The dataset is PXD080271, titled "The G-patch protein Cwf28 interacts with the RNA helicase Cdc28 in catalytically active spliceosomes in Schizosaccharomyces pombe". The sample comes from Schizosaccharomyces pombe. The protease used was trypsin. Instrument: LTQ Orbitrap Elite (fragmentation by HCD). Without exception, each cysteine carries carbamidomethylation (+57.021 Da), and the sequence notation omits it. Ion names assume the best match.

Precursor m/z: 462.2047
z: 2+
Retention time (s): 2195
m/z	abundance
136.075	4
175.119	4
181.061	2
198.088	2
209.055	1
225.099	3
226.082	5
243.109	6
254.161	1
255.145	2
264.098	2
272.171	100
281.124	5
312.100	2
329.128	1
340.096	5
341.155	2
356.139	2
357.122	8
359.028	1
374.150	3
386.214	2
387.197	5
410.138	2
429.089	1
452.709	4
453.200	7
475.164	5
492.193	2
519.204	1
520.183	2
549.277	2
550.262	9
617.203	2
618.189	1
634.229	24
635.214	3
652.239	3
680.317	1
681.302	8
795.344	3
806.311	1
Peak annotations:
- 175.12: y1 +R
- 272.17: y2 +P
- 387.20: y3 +N(+0.98)
- 550.26: y4 +Y
- 681.30: y5 +M
- 341.16: y5^2+
- 795.34: y6 +N
- 243.11: b2 +QN
- 374.15: b3 +M
- 652.24: b5 +YN(+0.98)
- 254.16: y2-H2O
- 255.15: y2-NH3
- 225.10: b2-H2O
- 226.08: b2-NH3
- 356.14: b3-H2O
- 357.12: b3-NH3
- 519.20: b4-H2O
- 520.18: b4-NH3
- 634.23: b5-H2O
- 635.21: b5-NH3
- 453.20: precursor-H2O^2+
- 410.14: int. MYN(+0.98)
- 136.08: imm Y
Candidate sequences:
  QNMYN(+0.98)PR, high, 99%
Modified residues: deamidation on N5
Calculated monoisotopic mass: 922.3967 Da
Mass error: -2.0 ppm
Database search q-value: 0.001
Source protein: Pre-mRNA-splicing factor ATP-dependent RNA helicase-like protein cdc28 (cdc28, Q10752)
Taxon: Schizosaccharomyces pombe
Measured neutral mass: 922.395 Da
Residues whose order the peaks leave open: none